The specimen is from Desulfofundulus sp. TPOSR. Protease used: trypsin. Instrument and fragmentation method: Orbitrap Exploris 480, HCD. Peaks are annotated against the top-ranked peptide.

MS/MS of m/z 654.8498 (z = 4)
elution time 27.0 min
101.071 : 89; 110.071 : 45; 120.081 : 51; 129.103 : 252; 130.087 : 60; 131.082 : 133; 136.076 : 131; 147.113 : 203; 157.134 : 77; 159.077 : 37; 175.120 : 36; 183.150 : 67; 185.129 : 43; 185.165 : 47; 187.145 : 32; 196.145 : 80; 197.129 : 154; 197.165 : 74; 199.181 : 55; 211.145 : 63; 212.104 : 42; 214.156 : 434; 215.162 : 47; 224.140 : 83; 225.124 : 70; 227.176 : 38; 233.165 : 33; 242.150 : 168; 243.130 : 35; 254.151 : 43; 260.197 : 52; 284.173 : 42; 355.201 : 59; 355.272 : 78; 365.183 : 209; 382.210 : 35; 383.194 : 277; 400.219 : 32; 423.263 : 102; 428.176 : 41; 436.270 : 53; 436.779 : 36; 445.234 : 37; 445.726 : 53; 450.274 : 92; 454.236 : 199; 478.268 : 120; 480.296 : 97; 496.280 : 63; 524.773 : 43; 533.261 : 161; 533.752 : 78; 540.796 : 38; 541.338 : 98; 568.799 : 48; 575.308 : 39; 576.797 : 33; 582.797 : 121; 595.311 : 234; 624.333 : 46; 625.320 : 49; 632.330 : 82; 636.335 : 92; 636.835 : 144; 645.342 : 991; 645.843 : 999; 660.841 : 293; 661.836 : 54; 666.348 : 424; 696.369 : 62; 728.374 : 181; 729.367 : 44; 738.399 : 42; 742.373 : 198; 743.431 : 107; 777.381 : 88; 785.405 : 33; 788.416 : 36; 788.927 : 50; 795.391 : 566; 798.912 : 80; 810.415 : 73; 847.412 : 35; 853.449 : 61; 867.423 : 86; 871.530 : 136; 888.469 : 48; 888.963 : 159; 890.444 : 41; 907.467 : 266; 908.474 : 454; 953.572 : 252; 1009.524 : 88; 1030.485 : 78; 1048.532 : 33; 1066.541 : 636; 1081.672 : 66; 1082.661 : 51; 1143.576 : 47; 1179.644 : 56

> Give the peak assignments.
147.113 is y1 +K, 284.173 is y2 +H, 480.296 is y4 +PV, 696.369 is y6 +TD, 810.415 is y7 +N, 907.467 is y8 +P, 454.236 is y8^2+, 365.183 is b6^2+, 533.261 is b10^2+, 582.797 is b11^2+ +V, 632.330 is b12^2+ +V, 660.841 is b13^2+ +G, 742.373 is b14^2+ +Y, 798.912 is b15^2+ +L, 129.103 is y1-H2O, 130.087 is y1-NH3, 890.444 is y8-NH3, 445.234 is y8-H2O^2+, 445.726 is y8-NH3^2+, 185.165 is a2, 428.176 is int. PNTD, 110.071 is imm(H), 136.076 is imm(Y)

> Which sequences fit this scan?
1) LVSYHEAGHAVVGYLLPNTDPVHK (prob. 99%)

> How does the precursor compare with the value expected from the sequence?
The m/z should be 654.8447 in theory, so the error is +7.8 ppm.

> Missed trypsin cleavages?
It has none.